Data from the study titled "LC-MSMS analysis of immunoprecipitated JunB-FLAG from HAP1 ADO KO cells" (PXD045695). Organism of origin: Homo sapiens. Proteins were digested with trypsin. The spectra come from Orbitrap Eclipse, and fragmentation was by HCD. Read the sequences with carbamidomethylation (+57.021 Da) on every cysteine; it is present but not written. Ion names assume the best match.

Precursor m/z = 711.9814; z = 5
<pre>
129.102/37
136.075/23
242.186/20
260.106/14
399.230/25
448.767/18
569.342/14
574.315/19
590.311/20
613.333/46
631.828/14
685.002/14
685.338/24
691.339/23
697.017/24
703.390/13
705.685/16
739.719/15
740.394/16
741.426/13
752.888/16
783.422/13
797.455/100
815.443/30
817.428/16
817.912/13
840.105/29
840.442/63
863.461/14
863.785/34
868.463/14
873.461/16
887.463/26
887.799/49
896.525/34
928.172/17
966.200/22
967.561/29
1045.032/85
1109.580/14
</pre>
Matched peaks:
y5 590.311
y6 703.390
y10^2 574.315
y11^2 631.828
y13^2 752.888
y19^2 1045.032
y19^3 697.017
y20^3 739.719
y23^3 840.105
y24^3 863.785
y25^3 887.463
b5 569.342
b7 797.455
b7^2 399.230
b8 896.525
b8^2 448.767
b9 967.561
IK internal 242.186
AGM internal 260.106
y23^3 M+1 840.442
y25^3 M+1 887.799
Candidate: LAREVLDVAAGMIKPGVTTEEIDHAVHLACIAR
Certainty: fairly confident
PTMs: only the fixed ones
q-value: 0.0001
From protein: Methionine aminopeptidase 1 (METAP1, P53582)
Order not fixed by the main ion series: L1-V5, L6-D7, G11-I13, P15-E20, E21-I22, H24-H27, A29-R33